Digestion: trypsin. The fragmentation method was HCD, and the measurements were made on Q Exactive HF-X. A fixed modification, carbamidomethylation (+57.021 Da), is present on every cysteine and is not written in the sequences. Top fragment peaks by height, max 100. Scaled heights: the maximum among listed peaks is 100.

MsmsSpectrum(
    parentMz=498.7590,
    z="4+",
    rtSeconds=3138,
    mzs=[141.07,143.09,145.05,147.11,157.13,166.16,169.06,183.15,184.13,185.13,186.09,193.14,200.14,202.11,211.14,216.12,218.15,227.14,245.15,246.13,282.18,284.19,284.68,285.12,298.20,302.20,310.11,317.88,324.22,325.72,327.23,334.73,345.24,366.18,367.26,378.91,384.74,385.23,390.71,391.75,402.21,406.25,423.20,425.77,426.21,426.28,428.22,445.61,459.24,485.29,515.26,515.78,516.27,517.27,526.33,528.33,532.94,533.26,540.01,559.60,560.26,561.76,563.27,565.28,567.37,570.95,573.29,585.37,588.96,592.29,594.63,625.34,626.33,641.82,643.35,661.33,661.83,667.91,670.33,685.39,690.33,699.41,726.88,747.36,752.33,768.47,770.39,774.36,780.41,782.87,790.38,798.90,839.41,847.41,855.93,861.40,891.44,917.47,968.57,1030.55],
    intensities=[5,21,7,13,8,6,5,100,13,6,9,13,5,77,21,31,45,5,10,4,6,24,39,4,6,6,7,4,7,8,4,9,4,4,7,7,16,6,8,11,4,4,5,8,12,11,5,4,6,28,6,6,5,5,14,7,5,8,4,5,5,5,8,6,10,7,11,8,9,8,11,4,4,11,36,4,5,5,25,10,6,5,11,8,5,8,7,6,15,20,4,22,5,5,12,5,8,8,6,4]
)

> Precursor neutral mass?
Take the m/z, subtract 1.00728, multiply what remains by 4, and you get 1991.007 Da.

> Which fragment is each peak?
mz,ion
147.11,y1
218.15,y2
643.35,y6
780.41,y7
390.71,y7++
917.47,y8
459.24,y8++
1030.55,y9
515.78,y9++
573.29,y10++
641.82,y11++
428.22,y11+++
670.33,y12++
726.88,y13++
770.39,y14++
798.90,y15++
532.94,y15+++
855.93,y16++
570.95,y16+++
891.44,y17++
594.63,y17+++
211.14,b2
282.18,b3
592.29,b17+++
200.14,y2-H2O
625.34,y6-H2O
661.33,y12-H2O++
661.83,y12-NH3++
847.41,y16-NH3++
183.15,a2
310.11,GHD internal
366.18,HDI internal
423.20,LGHD internal
426.21,PRGD internal

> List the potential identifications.
* PIANGSLGHDIHHPRGDAK (99%)

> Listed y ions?
y1, y2, y6, y7, y8, y9, y10, y11, y12, y13, y14, y15, y16 and y17.

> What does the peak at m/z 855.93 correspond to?
The peak at m/z 855.93 comes from y16++, that is, the last 16 residues (NGSLGHDIHHPRGDAK), charge 2+.